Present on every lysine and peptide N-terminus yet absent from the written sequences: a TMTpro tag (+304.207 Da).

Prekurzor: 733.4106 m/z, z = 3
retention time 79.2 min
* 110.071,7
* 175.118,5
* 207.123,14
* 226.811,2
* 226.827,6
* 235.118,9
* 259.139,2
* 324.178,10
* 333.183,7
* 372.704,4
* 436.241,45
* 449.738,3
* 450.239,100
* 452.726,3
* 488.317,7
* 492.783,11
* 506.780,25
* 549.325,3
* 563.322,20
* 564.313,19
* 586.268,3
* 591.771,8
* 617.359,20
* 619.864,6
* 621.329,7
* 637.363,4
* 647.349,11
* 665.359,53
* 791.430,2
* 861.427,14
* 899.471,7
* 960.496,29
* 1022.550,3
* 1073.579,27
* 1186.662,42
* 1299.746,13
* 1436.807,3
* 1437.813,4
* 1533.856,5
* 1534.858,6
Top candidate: MQTPHILIVEDELVTR
Probability: 99%
Other contenders: -
Mods: only the fixed ones | Molecular formula: C91[13C]7H165N23[15N]2O29S | Error: -0.1 ppm | Intensity explained: 80% | Bond coverage: 11 of 15 | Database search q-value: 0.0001 | Precursor neutral mass: 2197.210 Da | Residues whose order the peaks leave open: M1-Q2, E10-D11, L13-T15
Peak assignments: imm(H) at 110.071, y1 at 175.118, int. PH-CO at 207.123, int. PH at 235.118, y2-NH3 at 259.139, b5++ at 450.239, y4 at 488.317, b6++ at 506.780, b7++ at 563.322, b2 at 564.313, y5 at 617.359, b8++ at 619.864, a3 at 637.363, b3-H2O at 647.349, b3 at 665.359, b11++ at 791.430, y7 at 861.427, b5 at 899.471, y8 at 960.496, y9 at 1073.579, y10 at 1186.662, y11 at 1299.746, y12 at 1436.807, y12 13C at 1437.813, y13 at 1533.856, y13 13C at 1534.858

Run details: Peptides were produced with trypsin as the protease. The experiment used Orbitrap Fusion Lumos as its mass spectrometer.